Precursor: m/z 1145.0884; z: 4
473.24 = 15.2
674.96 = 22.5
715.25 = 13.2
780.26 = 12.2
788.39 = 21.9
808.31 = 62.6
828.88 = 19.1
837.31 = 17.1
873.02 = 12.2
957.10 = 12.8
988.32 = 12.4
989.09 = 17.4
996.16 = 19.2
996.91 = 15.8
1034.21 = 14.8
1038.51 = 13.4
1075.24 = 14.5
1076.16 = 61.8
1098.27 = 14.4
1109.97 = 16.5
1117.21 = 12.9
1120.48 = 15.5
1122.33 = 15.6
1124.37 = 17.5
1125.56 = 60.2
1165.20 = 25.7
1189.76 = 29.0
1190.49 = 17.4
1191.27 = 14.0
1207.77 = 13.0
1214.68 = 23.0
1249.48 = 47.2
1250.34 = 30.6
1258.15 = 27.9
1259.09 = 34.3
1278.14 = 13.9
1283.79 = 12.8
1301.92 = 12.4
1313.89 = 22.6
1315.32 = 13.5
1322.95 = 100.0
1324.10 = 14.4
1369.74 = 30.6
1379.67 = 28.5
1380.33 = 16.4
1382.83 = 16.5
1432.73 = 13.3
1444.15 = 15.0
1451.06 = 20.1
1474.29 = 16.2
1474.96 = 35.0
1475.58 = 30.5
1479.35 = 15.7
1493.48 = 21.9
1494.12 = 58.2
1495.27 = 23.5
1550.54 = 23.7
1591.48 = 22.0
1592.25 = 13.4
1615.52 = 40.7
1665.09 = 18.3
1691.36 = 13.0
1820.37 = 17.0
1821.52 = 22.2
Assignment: K(tmt)DIENQYETQITQIEHEVSSSGQEVQSSAK(tmt)EVTQLR [0.98]
Modifications: a TMT 6/10/11-plex tag on K1 and a TMT 6/10/11-plex tag on K30; Theoretical neutral mass: 4576.3299 Da; Bond coverage: 14 of 35; Residues whose order the peaks leave open: K1-D2, I3-E4, N5-Q6, T9-Q10, T12-I14, E15-H16, S21-V25, S27-R36
Explained peaks: 1475.58 -> y11, 988.32 -> y16^2, 1075.24 -> y18^2, 1125.56 -> y19^2, 1189.76 -> y20^2, 1322.95 -> y22^2, 1494.12 -> y25^2, 1550.54 -> y26^2, 1665.09 -> y28^2, 1207.77 -> y30^3, 473.24 -> b2, 715.25 -> b4, 1120.48 -> b7, 1249.48 -> b8, 1591.48 -> b11, 1165.20 -> b17^2, 1214.68 -> b18^2, 1301.92 -> b20^2, 1615.52 -> b26^2, 1258.15 -> y21^2 or b19^2, 1250.34 -> b8 isotope

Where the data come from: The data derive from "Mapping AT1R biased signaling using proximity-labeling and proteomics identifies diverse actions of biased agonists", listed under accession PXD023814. Biological source: Homo sapiens. Sample conditions: material: cells (streptavidin-enriched proximity-labeled proteins); genotype: doxycycline-inducible AT1R-APEX overexpression; extract: biotin-streptavidin enrichment; method: TMT multiplexed labeling, Orbitrap. The peptides come from proteins digested with trypsin. These are CID spectra. Fragment tolerance: 0.5 m/z.